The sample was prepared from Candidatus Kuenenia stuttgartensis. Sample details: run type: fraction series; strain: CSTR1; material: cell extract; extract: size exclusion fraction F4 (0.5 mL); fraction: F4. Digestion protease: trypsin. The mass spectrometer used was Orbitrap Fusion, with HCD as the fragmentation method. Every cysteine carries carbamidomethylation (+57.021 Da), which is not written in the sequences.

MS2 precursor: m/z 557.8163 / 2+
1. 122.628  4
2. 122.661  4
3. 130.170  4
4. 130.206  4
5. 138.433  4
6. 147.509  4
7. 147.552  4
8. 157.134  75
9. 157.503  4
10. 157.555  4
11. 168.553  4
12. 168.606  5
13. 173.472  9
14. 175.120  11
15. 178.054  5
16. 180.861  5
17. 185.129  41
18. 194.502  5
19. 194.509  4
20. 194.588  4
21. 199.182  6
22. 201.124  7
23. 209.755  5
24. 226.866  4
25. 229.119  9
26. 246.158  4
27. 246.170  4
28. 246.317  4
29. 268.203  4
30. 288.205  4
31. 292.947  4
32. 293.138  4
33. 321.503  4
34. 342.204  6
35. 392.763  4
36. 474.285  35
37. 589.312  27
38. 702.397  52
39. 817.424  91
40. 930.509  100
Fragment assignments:
175.12 → y_1 +R
288.21 → y_2 +L
474.29 → y_3 +W
589.31 → y_4 +D
702.40 → y_5 +L
817.42 → y_6 +D
930.51 → y_7 +L
185.13 → b_2 +AL
157.13 → a_2
201.12 → int(LD-CO)
229.12 → int(LD)
342.20 → int(LLD)
Candidate peptides:
#1 ALLDLDWLR (0.99)
Explained intensity: 79% | Bond coverage: 7 of 8